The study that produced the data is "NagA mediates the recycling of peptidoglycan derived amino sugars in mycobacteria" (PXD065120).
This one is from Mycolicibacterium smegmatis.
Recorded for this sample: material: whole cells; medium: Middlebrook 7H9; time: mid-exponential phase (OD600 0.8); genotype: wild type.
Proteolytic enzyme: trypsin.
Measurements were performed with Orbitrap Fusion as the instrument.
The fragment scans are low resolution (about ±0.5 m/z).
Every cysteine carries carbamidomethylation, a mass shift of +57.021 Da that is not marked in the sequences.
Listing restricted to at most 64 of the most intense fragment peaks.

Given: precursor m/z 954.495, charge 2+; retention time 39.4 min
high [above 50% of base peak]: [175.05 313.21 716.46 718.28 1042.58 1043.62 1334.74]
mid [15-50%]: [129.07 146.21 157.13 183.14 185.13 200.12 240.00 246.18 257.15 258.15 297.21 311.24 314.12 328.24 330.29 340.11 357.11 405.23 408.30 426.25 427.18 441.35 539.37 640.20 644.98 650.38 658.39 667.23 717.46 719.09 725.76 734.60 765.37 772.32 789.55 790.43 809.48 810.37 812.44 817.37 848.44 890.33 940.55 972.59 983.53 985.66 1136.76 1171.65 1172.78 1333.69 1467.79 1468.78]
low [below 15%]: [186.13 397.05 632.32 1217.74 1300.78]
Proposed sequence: IAQQPAQEGPATPTLTER
Probability correct: 99%
Modifications: none
Matched intensity: 36%
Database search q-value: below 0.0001
Precursor neutral mass: 1906.975 Da
Order taken from the database: I1-A2, P5-A6, P10-A11, P13-L15, T16-E17
Identified fragments:
ion	m/z
a_2 or y_1-H2O	157.13
y_1	175.05
b_2	185.13
b_3	313.21
y_3	405.23
b_4	441.35
y_12++	650.38
y_6	716.46
y_6 iso1	717.46
y_14++	734.60
y_7	817.37
b_8-H2O	848.44
y_9	985.66
y_10	1042.58
y_11	1171.65
y_11 iso1	1172.78
y_14	1467.79